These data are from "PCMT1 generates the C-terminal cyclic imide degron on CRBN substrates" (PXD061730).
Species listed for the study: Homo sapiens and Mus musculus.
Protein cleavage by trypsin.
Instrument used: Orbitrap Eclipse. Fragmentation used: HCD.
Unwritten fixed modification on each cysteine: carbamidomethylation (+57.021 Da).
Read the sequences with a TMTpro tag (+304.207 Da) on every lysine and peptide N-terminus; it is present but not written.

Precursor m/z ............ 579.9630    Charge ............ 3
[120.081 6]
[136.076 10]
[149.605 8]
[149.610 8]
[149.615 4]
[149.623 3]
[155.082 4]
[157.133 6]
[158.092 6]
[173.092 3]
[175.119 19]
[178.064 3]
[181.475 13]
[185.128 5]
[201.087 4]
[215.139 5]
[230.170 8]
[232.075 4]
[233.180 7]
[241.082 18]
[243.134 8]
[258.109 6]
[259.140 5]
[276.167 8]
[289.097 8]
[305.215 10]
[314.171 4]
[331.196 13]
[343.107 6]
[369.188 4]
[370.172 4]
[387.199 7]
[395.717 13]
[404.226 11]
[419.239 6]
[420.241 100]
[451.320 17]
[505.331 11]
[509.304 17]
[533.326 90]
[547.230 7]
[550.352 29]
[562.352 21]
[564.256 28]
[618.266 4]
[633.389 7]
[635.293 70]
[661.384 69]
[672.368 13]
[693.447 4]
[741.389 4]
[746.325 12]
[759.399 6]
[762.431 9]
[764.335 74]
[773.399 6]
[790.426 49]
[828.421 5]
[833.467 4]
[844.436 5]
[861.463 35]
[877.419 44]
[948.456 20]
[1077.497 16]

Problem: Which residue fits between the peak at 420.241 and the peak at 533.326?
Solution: For a gap of 113.085, the match is leucine or isoleucine (L/I), with residue mass 113.084.

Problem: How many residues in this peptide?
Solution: Its length is 12 residues.

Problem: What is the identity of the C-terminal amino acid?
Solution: Arginine, written R.

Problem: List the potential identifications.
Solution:
#1 DIQEALEACQTR: high, 99%

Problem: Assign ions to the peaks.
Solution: 157.133 -> internal AL-CO, 158.092 -> y1-NH3, 173.092 -> internal EA-CO, 175.119 -> y1, 185.128 -> internal AL, 201.087 -> internal EA, 215.139 -> internal LE-CO, 232.075 -> internal AC, 243.134 -> internal LE, 258.109 -> internal QE, 259.140 -> y2-NH3, 276.167 -> y2, 289.097 -> internal CQ, 305.215 -> tag ion, 314.171 -> internal EAL, 387.199 -> y3-NH3, 404.226 -> y3, 420.241 -> b1, 505.331 -> a2, 533.326 -> b2, 547.230 -> y4-NH3, 564.256 -> y4, 618.266 -> y5-NH3, 633.389 -> a3, 635.293 -> y5, 661.384 -> b3, 746.325 -> y6-H2O, 762.431 -> a4, 764.335 -> y6, 773.399 -> b4-NH3, 790.426 -> b4, 833.467 -> a5, 844.436 -> b5-NH3, 861.463 -> b5, 877.419 -> y7, 948.456 -> y8, 1077.497 -> y9

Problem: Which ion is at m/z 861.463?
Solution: m/z 861.463 is identified as b5, representing the first 5 residues (DIQEA), charge 1+.

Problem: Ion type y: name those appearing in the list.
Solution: y1, y2, y3, y4, y5, y6, y7, y8 and y9.

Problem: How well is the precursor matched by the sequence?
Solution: The expected m/z is 579.9635, making the error -0.9 ppm.